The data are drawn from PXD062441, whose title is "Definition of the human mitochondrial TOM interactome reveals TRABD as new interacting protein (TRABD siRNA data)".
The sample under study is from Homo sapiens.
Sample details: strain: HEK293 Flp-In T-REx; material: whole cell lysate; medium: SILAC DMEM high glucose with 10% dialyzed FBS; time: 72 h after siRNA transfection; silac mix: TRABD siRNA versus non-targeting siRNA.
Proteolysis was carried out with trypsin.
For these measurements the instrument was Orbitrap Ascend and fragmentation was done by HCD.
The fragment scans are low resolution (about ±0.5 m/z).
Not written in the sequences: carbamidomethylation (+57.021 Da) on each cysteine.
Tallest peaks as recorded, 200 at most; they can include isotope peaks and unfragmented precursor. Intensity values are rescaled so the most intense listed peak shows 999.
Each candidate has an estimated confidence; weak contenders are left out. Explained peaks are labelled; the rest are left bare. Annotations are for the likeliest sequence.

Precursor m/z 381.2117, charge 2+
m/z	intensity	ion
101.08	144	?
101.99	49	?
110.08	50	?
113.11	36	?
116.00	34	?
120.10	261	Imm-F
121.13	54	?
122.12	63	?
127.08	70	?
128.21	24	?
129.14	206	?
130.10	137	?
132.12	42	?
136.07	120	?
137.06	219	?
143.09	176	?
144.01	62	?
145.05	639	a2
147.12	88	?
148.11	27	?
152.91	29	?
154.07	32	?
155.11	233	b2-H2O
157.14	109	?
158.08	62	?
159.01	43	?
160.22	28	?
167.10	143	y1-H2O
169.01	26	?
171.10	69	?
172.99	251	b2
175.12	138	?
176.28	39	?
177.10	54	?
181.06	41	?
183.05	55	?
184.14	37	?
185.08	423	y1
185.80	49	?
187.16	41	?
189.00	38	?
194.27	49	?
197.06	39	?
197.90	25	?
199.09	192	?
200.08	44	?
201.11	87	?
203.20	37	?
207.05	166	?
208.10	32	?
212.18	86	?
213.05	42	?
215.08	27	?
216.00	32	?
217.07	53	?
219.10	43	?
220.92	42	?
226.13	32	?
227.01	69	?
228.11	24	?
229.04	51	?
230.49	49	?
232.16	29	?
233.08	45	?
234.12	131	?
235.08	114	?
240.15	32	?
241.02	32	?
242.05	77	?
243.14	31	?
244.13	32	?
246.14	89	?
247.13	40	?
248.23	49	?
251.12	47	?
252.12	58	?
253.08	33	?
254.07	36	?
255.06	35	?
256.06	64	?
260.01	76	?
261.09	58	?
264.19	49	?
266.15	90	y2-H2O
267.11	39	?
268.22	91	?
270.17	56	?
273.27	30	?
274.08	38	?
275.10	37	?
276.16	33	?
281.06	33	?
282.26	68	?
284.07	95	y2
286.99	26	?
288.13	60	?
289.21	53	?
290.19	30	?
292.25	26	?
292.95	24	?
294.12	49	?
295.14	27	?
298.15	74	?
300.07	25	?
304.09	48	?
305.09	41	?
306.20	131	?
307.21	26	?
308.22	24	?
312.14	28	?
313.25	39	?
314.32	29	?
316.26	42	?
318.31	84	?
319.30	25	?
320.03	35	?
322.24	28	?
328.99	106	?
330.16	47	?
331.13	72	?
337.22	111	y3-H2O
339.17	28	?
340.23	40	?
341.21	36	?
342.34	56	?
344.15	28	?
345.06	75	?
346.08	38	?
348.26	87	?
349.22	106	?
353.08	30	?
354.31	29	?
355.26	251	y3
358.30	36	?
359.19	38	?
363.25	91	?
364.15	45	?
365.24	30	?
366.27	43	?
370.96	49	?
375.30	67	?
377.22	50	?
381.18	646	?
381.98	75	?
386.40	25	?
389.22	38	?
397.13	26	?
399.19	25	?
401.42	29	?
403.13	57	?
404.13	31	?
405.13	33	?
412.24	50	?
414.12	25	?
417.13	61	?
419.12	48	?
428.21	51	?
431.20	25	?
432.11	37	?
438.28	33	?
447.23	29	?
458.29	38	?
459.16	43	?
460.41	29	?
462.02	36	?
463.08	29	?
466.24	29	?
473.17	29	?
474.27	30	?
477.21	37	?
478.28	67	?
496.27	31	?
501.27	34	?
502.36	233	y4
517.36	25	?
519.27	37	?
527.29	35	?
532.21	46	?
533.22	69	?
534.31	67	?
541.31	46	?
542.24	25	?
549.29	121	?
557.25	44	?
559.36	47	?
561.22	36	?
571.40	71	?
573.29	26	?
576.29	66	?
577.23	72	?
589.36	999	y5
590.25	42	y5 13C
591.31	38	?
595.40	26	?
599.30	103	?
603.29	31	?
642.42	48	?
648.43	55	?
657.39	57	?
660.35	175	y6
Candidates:
* TASFAVR(+10.01) (very high)
Modifications: a heavy SILAC label on R7
Formula: C27[13C]6H54N6[15N]4O10
Theoretical neutral mass: 760.4107 Da
Matched intensity: 27%
Bonds covered: 6 of 6
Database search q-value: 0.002
Organism: Homo sapiens